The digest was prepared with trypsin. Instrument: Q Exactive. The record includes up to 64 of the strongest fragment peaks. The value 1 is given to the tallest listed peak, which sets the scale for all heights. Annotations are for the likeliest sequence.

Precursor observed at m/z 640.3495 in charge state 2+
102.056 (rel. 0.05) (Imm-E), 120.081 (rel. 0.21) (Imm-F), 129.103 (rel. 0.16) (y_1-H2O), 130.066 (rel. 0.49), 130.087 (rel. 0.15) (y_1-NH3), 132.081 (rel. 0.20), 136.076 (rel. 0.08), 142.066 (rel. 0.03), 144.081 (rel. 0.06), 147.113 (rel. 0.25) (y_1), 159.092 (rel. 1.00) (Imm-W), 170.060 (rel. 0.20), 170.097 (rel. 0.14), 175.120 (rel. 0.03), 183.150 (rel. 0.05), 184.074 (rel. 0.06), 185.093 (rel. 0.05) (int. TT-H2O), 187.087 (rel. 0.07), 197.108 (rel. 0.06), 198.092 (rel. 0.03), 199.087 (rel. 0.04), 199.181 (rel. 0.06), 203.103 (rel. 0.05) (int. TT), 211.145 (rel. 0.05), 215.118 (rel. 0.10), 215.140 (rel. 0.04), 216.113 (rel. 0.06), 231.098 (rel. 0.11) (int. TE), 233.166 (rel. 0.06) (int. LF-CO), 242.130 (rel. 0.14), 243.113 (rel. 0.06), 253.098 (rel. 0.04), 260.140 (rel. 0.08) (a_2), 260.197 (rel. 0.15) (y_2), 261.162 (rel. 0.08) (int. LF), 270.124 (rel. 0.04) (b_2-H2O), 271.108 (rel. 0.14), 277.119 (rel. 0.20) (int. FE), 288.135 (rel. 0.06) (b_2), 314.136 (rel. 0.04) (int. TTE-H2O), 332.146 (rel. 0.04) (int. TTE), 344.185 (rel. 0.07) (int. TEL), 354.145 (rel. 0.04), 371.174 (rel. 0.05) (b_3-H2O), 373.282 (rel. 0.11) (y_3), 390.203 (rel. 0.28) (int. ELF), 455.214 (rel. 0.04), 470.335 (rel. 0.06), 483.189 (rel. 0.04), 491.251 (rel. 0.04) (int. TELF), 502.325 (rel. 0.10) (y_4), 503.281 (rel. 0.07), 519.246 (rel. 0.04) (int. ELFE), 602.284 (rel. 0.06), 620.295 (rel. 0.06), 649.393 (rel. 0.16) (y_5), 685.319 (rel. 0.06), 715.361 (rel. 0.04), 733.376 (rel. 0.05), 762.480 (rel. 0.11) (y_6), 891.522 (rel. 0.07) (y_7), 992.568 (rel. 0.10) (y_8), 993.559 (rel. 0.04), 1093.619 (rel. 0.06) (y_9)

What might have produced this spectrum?
- WTTELFELIK - 99%

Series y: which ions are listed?
y1, y2, y3, y4, y5, y6, y7, y8 and y9.

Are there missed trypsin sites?
None were missed.

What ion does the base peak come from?
That peak, m/z 159.092, is Imm-W: the immonium ion of tryptophan.